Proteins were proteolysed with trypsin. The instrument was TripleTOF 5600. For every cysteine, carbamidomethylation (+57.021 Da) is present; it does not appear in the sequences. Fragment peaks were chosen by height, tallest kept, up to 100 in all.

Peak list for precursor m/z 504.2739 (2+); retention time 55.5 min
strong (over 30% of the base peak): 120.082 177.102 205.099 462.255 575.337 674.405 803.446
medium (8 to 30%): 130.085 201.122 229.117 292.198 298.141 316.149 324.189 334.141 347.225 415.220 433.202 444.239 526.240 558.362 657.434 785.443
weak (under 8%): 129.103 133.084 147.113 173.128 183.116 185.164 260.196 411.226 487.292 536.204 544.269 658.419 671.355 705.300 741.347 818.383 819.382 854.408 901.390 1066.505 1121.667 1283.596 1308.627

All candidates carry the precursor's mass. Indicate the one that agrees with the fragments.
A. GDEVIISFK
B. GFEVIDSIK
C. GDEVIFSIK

B, sequence GFEVIDSIK. Matches among the b and y ions: 1 for A, 10 for B and 3 for C.

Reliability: 0.99
Peak labels: {"147.113": "y1", "260.196": "y2", "347.225": "y3", "462.255": "y4", "575.337": "y5", "674.405": "y6", "803.446": "y7", "205.099": "b2", "334.141": "b3", "433.202": "b4", "129.103": "y1-H2O", "130.085": "y1-NH3", "444.239": "y4-H2O", "785.443": "y7-H2O", "177.102": "a2", "173.128": "int(SI-CO)", "201.122": "int(SI)", "229.117": "int(EV)", "298.141": "int(IDS-H2O)", "316.149": "int(IDS)", "415.220": "int(VIDS)", "120.082": "imm. F"}